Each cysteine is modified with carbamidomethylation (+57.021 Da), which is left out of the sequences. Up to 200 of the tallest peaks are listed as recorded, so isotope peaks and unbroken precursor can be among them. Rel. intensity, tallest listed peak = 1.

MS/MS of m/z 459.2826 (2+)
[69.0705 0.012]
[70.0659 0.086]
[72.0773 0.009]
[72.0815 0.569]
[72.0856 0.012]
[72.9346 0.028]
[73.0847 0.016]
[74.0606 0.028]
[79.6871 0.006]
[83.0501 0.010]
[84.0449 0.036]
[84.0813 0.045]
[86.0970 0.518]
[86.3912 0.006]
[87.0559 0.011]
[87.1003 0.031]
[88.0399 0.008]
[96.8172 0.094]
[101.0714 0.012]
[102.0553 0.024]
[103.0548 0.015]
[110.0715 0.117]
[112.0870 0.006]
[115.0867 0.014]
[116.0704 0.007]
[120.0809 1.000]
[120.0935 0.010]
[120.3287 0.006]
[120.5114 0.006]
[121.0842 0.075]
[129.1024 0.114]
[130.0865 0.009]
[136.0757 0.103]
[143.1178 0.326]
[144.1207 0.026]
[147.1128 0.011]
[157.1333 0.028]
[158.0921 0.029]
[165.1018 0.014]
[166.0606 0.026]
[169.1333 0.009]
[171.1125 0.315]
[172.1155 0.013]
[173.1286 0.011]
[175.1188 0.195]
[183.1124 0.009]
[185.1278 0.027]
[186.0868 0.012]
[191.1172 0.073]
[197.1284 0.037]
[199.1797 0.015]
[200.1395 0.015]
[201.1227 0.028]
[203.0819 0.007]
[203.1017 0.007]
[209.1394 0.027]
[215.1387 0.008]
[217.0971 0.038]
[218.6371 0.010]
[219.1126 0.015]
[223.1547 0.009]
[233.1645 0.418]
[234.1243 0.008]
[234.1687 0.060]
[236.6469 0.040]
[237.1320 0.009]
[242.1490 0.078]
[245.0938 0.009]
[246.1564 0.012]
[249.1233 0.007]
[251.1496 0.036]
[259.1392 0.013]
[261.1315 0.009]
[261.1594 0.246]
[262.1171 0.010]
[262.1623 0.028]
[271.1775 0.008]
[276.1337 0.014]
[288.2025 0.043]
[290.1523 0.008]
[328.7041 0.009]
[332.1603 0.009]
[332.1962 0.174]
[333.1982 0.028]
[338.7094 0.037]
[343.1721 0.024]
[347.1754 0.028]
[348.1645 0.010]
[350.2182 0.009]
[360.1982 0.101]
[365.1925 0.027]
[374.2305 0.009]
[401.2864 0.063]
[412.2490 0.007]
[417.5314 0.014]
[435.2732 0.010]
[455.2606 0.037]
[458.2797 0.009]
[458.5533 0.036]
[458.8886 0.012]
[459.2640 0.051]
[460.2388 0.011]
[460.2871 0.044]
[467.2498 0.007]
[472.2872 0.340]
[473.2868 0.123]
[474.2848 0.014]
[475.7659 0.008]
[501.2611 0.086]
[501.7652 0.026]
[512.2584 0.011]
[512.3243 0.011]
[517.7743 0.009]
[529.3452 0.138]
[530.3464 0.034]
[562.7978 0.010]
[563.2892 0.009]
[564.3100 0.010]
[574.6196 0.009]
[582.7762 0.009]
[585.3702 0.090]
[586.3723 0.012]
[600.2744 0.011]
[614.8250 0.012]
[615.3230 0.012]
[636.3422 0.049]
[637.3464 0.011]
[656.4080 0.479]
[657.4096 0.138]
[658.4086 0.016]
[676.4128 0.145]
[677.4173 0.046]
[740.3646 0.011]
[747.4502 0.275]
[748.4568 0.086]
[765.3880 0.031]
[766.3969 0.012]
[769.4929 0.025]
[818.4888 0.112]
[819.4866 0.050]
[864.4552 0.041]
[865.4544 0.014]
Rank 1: VAAFQLIR
Reliability: 0.99
Theoretical neutral mass: 916.5494 Da | Precursor mass error: +1.3 ppm | Explained intensity: 49% | Measured neutral mass: 916.551 Da | Peptide ends: one end was not made by the enzyme | Residues whose order the peaks leave open: none
Peak assignments:
120.0809 → imm. F
72.0815 → imm. V
86.0970 → imm. L/I
143.1178 → a2
171.1125 → b2
747.4502 → y6
175.1188 → y1
676.4128 → y5
529.3452 → y4
818.4888 → y7
748.4568 → y6 isotope
242.1490 → b3
191.1172 → int. AF-CO
401.2864 → y3
819.4866 → y7 isotope
677.4173 → y5 isotope
288.2025 → y2
338.7094 → y5(2+)
84.0449 → imm. Q-NH3
530.3464 → y4 isotope
87.1003 → imm. L/I isotope
158.0921 → y1-NH3
144.1207 → a2 isotope
73.0847 → imm. V isotope
219.1126 → int. AF
276.1337 → int. FQ
172.1155 → b2 isotope
101.0714 → imm. Q
374.2305 → y6(2+)
271.1775 → y2-NH3
112.0870 → imm. R-NH3

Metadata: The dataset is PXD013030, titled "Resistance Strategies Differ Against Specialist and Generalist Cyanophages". Digestion enzyme: trypsin. The peptide ions were fragmented by HCD; the mass spectrometer was Q Exactive.